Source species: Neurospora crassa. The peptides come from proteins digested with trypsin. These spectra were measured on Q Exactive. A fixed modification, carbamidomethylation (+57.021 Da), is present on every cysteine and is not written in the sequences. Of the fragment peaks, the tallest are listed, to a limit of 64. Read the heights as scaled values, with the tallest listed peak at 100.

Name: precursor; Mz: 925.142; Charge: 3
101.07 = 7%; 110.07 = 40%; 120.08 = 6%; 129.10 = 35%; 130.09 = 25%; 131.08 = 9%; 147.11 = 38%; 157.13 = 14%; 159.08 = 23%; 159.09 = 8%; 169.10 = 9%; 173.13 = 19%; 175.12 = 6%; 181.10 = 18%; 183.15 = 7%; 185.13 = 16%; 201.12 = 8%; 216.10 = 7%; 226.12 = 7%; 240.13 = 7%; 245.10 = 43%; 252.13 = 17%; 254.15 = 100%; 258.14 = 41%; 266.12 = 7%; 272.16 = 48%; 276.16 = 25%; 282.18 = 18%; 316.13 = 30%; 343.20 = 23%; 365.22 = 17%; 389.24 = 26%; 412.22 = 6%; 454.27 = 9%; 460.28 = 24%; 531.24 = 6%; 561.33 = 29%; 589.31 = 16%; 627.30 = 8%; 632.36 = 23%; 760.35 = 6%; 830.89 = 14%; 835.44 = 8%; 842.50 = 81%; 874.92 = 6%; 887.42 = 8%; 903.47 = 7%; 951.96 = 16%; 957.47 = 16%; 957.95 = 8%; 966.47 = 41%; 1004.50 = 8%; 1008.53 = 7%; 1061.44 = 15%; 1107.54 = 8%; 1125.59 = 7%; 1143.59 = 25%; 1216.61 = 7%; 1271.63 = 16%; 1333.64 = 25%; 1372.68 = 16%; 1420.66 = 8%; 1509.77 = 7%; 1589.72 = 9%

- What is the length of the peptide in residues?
  Residue count: 27.

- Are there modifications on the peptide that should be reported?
  Modifications to report: none.

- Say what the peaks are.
  147.11 y1, 276.16 y2, 389.24 y3, 460.28 y4, 561.33 y5, 632.36 y6, 842.50 y8, 1143.59 y11, 1372.68 y14, 1509.77 y15, 951.96 y18++, 159.08 b2, 272.16 b3, 343.20 b4, 966.47 b19++, 129.10 y1-H2O, 130.09 y1-NH3, 258.14 y2-H2O, 1125.59 y11-H2O, 874.92 y17-NH3++, 254.15 b3-H2O, 412.22 b5-H2O, 627.30 b7-H2O, 957.95 b19-NH3++, 131.08 a2, 157.13 internal-LA-CO, 173.13 internal-SL-CO, 185.13 internal-LA, 201.12 internal-SL, 216.10 internal-SQ, 266.12 internal-HQ, 282.18 internal-PLA, 454.27 internal-PLATA, 101.07 Imm-Q, 110.07 Imm-H

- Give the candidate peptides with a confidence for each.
  ASLASSQLLHQQHTGAGEDPLATALEK - 0.99